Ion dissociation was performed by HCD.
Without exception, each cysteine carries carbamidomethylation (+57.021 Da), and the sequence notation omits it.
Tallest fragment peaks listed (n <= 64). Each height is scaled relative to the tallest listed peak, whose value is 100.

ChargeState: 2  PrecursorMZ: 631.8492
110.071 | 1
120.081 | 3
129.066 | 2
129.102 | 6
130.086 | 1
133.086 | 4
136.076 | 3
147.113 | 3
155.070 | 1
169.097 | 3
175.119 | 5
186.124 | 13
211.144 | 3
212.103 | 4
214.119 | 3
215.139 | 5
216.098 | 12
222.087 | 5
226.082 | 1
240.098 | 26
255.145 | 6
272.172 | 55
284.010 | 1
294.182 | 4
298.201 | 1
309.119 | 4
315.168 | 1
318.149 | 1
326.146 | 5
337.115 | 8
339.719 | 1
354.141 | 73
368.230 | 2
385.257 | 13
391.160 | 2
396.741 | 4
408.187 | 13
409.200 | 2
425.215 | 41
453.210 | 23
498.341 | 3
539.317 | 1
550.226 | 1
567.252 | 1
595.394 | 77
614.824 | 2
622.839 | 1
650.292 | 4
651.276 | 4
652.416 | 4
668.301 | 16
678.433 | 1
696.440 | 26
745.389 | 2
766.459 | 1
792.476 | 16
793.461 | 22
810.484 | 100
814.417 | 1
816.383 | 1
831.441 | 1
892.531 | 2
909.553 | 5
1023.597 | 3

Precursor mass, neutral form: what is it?
It comes to 1261.684 Da, via (m/z − 1.00728) × 2.

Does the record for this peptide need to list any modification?
Yep: cyclisation to pyroglutamate on the N-terminus.

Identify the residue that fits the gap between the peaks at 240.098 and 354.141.
A gap of 114.043 fits asparagine (N), residue mass 114.043.

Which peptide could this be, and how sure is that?
[Gln->pyro-Glu]-QQNVNTPILPR, probability 0.99

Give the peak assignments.
175.119 y1 | 272.172 y2 | 385.257 y3 | 498.341 y4 | 595.394 y5 | 298.201 y5^2+ | 696.440 y6 | 810.484 y7 | 909.553 y8 | 1023.597 y9 | 240.098 b2 | 354.141 b3 | 453.210 b4 | 567.252 b5 | 668.301 b6 | 255.145 y2-NH3 | 368.230 y3-NH3 | 678.433 y6-H2O | 339.719 y6-H2O^2+ | 792.476 y7-H2O | 793.461 y7-NH3 | 396.741 y7-H2O^2+ | 892.531 y8-NH3 | 222.087 b2-H2O | 337.115 b3-NH3 | 550.226 b5-NH3 | 650.292 b6-H2O | 651.276 b6-NH3 | 212.103 a2 | 326.146 a3 | 425.215 a4 | 622.839 p-H2O^2+ | 186.124 int(NV-CO) | 211.144 int(PI) | 214.119 int(NV) | 216.098 int(NT) | 315.168 int(VNT)

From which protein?
Neutral cholesterol ester hydrolase 1 (NCEH1, Q6PIU2), residues 235 to 245.

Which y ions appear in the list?
y1, y2, y3, y4, y5, y6, y7, y8 and y9.

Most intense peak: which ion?
The signal at m/z 810.484 is annotated y7: the last 7 residues (NTPILPR), charge 1+.

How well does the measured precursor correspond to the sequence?
Error in ppm: +4.7 (calculated m/z 631.8462).